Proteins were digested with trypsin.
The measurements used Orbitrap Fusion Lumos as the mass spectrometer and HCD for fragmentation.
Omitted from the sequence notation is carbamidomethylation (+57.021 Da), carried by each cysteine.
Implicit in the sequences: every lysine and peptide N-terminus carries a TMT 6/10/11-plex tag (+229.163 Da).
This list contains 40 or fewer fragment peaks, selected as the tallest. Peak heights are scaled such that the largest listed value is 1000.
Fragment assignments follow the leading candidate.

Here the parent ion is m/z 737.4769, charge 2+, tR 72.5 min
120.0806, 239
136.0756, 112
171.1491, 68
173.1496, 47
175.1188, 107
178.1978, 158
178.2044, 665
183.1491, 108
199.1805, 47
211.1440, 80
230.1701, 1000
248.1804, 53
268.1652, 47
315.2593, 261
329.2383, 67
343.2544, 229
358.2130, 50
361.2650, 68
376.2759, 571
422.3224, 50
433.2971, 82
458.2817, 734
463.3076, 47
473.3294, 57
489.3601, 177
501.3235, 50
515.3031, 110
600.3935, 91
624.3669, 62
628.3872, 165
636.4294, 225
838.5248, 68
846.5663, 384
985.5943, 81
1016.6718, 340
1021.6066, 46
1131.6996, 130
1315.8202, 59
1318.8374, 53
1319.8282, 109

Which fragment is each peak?
imm(F) (120.0806) | int. LP-28 (183.1491) | int. LP (211.1440) | tag ion (230.1701) | int. GLP (268.1652) | a1 (315.2593) | b1 (343.2544) | int. PIF (358.2130) | y1 (376.2759) | b2 (458.2817) | y2 (489.3601) | b3 (515.3031) | a4 (600.3935) | b4 (628.3872) | y3 (636.4294) | b6 (838.5248) | y5 (846.5663) | b7 (985.5943) | y7 (1016.6718) | y8 (1131.6996)

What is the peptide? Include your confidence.
#1 IN[Deamidated]GLPIFLK, very strong, 99%

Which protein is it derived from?
Beta-mannosidase (Manba, Q8K2I4), residues 345 to 353.

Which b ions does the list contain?
b1, b2, b3, b4, b6 and b7.

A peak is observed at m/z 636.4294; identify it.
The peak at m/z 636.4294 comes from y3, that is, the last 3 residues (FLK), charge 1+.

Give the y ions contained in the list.
y1, y2, y3, y5, y7 and y8.